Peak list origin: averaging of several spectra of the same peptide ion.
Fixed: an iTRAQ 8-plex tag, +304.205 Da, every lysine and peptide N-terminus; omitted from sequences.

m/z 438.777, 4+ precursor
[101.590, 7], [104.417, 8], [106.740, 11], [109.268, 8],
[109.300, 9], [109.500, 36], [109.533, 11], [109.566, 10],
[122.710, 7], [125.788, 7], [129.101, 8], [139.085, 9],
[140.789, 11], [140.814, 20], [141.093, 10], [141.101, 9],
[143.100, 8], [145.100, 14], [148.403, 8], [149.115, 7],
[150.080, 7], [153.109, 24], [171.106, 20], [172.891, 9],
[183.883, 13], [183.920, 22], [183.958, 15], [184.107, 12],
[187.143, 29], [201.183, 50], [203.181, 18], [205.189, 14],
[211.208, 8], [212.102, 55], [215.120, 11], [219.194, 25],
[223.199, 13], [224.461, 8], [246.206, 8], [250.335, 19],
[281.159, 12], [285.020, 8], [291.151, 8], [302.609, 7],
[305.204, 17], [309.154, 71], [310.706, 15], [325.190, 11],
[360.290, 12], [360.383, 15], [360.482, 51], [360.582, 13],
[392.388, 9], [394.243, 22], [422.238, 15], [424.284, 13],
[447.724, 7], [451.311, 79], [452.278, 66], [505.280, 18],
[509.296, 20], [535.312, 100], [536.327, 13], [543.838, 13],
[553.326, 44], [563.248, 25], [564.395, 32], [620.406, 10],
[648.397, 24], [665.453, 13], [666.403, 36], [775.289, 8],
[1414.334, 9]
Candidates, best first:
* FTLPPNLTLK - 99%
Modifications: only the fixed ones; Formula: C69[13C]14H138N18[15N]2O20
Identified fragments: 451.311: y1 | 564.395: y2 | 665.453: y3 | 543.838: y7²⁺ | 452.278: b1 | 553.326: b2 | 666.403: b3 | 535.312: b2-H2O | 648.397: b3-H2O | 424.284: a1 | 309.154: int(PPN) | 422.238: int(LPPN) | 305.204: tag ion

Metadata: Source species: Arabidopsis thaliana. Acquired with HCD fragmentation.